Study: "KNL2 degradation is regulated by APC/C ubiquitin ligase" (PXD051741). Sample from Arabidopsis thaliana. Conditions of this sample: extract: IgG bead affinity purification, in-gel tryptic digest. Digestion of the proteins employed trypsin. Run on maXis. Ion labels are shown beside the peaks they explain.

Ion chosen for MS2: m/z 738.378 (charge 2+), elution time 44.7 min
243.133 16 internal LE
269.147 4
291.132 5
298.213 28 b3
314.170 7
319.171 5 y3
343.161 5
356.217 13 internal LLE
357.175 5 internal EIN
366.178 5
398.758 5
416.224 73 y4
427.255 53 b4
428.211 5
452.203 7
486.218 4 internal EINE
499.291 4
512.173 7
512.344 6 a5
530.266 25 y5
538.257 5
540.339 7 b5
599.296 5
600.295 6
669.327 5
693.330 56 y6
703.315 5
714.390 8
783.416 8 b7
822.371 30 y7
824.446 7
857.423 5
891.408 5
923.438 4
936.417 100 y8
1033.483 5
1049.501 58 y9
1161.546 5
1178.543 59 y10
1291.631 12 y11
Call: ALLEINEYNPSGR [almost certain, 99%]
Chemical formula: C64H102N18O22 | Intensity explained: 82% | Neutral mass: 1474.741 Da